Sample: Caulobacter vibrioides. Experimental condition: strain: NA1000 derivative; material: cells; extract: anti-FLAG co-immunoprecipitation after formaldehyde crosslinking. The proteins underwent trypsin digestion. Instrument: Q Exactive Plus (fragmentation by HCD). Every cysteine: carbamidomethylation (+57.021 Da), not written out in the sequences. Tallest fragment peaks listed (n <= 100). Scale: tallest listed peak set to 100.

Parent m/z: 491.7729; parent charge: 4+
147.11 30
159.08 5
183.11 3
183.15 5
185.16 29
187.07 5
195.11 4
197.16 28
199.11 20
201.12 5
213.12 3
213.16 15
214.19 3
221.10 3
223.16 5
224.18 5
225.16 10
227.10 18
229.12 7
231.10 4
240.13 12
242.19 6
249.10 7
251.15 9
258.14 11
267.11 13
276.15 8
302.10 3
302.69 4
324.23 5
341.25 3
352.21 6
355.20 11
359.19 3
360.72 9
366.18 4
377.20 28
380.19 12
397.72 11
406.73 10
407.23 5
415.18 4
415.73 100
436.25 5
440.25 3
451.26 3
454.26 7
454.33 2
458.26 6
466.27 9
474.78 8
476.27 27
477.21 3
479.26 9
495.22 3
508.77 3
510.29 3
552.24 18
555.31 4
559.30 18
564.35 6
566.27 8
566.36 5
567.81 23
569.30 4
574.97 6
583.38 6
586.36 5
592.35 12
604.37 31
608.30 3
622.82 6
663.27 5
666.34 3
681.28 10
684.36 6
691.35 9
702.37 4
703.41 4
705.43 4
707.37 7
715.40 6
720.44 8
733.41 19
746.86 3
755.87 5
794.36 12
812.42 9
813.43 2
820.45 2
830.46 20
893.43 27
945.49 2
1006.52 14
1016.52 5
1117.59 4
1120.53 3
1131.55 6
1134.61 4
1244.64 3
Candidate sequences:
1. KIVIEHLDADPEKVTEK, probability 0.99
Mods: none
Calculated mass: 1963.0626 Da
Explained intensity: 77%
Cleavages seen: 15 of 16
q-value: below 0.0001
From protein: Acyl carrier protein (acpP, B8GVP4)
Protein's organism: Caulobacter vibrioides
Assignments: [(147.11, "y1"), (159.08, "internal-DA-CO"), (183.11, "internal-VT-H2O"), (185.16, "internal-IV-CO"), (187.07, "internal-DA"), (199.11, "internal-PE-CO"), (201.12, "internal-VT"), (213.16, "internal-IV"), (214.19, "a2"), (223.16, "internal-HL-CO"), (224.18, "b2-H2O"), (225.16, "b2-NH3"), (227.10, "internal-PE"), (229.12, "internal-LD"), (231.10, "internal-TE"), (242.19, "b2"), (249.10, "internal-EH-H2O"), (251.15, "internal-HL"), (258.14, "y2-H2O"), (267.11, "internal-EH"), (276.15, "y2"), (302.10, "internal-DAD"), (302.69, "y5^2"), (324.23, "b3-NH3"), (341.25, "b3"), (352.21, "b6-NH3^2"), (355.20, "internal-PEK"), (359.19, "y3-H2O"), (360.72, "b6^2"), (366.18, "internal-HLD"), (377.20, "y3"), (380.19, "internal-IEH"), (406.73, "y7-H2O^2"), (415.18, "internal-LDAD"), (415.73, "y7^2"), (454.26, "internal-PEKV"), (458.26, "y4-H2O"), (466.27, "b8-NH3^2"), (474.78, "b8^2"), (476.27, "y4"), (479.26, "internal-VIEH"), (495.22, "internal-EHLD"), (508.77, "y9^2"), (510.29, "b9^2"), (555.31, "internal-PEKVT"), (559.30, "b10-NH3^2"), (566.27, "y10^2"), (566.36, "b5-NH3"), (567.81, "b10^2"), (574.97, "y15^3"), (583.38, "b5"), (586.36, "y5-H2O"), (604.37, "y5"), (622.82, "y11^2"), (684.36, "internal-PEKVTE"), (691.35, "y12^2"), (703.41, "b6-NH3"), (715.40, "y6-H2O"), (720.44, "b6"), (733.41, "y6"), (746.86, "y13-H2O^2"), (755.87, "y13^2"), (812.42, "y14^2"), (813.43, "y7-NH3"), (830.46, "y7"), (945.49, "y8"), (1016.52, "y9"), (1117.59, "b10-NH3"), (1131.55, "y10"), (1134.61, "b10"), (1244.64, "y11")]